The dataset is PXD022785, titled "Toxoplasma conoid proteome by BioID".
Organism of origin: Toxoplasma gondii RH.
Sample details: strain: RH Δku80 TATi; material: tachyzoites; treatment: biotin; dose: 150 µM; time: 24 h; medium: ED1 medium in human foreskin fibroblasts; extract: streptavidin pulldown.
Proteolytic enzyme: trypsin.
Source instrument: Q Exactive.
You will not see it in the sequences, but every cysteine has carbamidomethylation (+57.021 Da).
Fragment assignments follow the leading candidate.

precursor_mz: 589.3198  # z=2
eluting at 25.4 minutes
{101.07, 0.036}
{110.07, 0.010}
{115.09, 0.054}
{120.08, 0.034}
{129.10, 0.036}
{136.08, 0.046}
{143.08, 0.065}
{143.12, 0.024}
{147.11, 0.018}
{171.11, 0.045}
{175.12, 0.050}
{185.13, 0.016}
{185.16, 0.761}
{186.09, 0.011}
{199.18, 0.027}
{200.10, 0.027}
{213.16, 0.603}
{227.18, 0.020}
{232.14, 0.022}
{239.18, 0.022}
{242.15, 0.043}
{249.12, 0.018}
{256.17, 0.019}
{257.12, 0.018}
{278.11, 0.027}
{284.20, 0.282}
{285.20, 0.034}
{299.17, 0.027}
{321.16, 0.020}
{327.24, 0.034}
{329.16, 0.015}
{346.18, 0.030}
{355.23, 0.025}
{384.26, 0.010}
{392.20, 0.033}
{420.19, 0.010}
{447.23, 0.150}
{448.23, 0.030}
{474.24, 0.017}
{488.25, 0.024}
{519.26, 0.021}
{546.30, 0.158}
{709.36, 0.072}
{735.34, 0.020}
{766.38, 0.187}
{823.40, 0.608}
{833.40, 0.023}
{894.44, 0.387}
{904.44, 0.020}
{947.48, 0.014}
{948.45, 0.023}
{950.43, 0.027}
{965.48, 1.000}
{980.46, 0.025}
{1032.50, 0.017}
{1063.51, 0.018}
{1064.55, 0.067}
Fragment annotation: [(175.12, "y1"), (232.14, "y2"), (346.18, "y3"), (447.23, "y4"), (546.30, "y5"), (709.36, "y6"), (766.38, "y7"), (823.40, "y8"), (894.44, "y9"), (965.48, "y10"), (1064.55, "y11"), (213.16, "b2"), (284.20, "b3"), (355.23, "b4"), (329.16, "y3-NH3"), (948.45, "y10-NH3"), (474.24, "y10-H2O^2+"), (185.16, "a2"), (327.24, "a4"), (115.09, "internal-AA-CO"), (143.08, "internal-AA"), (143.12, "internal-VA-CO"), (171.11, "internal-VA"), (186.09, "internal-AGG"), (200.10, "internal-AAG"), (242.15, "internal-VAA"), (257.12, "internal-AAGG"), (278.11, "internal-GGY"), (299.17, "internal-VAAG"), (136.08, "Y immonium")]
Sequence: IVAAGGYVTNGR
Probability: 99%
PTMs: none
Calculated monoisotopic mass: 1176.6251 Da
Error: -0.1 ppm
Backbone bonds with an ion: 11 of 11
Protein match: protein-serine/threonine phosphatase (BN1205_023300, B9Q4R2)
Location: 380-391
Protein's organism: Toxoplasma gondii
Precursor neutral mass: 1176.625 Da
Residues whose order the peaks leave open: none